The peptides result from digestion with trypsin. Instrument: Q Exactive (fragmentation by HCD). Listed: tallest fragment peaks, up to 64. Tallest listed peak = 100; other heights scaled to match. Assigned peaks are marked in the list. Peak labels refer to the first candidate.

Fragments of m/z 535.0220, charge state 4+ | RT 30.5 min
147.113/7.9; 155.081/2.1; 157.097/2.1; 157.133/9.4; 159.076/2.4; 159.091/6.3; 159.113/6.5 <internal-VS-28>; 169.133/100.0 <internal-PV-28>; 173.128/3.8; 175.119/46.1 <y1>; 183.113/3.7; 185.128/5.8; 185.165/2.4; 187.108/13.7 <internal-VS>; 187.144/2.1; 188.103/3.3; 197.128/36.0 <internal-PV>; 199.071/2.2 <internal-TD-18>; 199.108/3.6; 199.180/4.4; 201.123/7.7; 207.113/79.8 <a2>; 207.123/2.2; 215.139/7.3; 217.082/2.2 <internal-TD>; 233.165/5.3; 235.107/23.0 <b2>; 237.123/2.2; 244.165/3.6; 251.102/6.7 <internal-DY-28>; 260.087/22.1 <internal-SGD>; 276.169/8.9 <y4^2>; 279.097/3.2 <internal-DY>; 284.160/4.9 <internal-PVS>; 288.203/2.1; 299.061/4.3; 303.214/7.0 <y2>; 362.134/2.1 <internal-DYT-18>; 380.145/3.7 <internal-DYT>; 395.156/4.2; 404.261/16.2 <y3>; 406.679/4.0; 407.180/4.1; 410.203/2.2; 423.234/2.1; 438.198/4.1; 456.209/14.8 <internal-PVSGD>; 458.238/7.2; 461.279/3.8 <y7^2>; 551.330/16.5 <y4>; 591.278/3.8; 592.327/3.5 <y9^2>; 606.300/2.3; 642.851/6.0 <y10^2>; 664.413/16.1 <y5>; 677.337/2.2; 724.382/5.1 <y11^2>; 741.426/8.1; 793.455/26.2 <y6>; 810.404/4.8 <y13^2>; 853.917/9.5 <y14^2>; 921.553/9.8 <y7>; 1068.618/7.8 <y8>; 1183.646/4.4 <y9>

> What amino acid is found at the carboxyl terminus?
Arginine, R.

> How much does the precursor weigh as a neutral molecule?
Neutral mass = 4 × (m/z − 1.00728) = 2136.059 Da.

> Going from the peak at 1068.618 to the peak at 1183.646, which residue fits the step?
Delta = 115.028; match: aspartate (D) (residue mass 115.027).

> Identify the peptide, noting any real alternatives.
AYPVSGDYTDFKELFTKR 99%

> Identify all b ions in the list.
b2.

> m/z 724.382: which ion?
Assignment for m/z 724.382: y11^2, i.e. the last 11 residues (YTDFKELFTKR), charge 2+.

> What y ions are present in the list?
y1, y2, y3, y4, y5, y6, y7, y8, y9, y10, y11, y13 and y14.